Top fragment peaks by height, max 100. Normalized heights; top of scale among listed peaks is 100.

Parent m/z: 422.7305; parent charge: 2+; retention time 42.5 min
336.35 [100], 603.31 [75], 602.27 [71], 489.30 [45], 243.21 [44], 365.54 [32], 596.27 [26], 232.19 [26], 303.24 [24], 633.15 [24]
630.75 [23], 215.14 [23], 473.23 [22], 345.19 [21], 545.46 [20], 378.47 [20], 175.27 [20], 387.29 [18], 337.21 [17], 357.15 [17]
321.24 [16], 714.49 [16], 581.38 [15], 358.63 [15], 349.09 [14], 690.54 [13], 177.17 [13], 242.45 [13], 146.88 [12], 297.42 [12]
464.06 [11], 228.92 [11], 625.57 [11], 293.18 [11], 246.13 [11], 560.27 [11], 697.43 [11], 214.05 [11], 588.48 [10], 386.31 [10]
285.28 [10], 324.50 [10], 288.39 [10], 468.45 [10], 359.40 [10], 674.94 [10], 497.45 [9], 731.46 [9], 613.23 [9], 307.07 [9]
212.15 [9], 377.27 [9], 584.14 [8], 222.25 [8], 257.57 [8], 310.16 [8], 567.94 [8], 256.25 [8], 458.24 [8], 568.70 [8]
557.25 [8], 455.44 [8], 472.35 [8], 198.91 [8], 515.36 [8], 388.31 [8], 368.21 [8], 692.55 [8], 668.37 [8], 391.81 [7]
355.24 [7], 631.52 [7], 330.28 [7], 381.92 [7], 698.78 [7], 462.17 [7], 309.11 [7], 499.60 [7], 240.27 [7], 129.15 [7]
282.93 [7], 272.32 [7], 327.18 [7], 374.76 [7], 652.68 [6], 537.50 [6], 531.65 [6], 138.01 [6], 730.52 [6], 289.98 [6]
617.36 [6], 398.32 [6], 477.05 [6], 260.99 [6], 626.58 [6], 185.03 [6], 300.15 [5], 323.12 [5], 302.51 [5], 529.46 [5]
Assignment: LEEQLGR, probability 0.55 or ELEQLGR, probability 0.40
Precursor neutral mass: 843.446 Da
Peak identities under the best match: y(1) (175.27), a(2) or y(2)-NH3 (215.14), y(2) (232.19), b(2) (243.21), y(3)-H2O (327.18), y(3) (345.19), y(4) (473.23), b(5)-NH3 (596.27), y(5) (602.27), b(5) (613.23), y(6) (731.46)

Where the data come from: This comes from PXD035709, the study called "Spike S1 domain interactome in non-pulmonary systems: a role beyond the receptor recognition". Source species: Homo sapiens. The digesting enzyme was trypsin. Setup: LTQ, CID. MS2 resolution: low (0.5 m/z tolerance).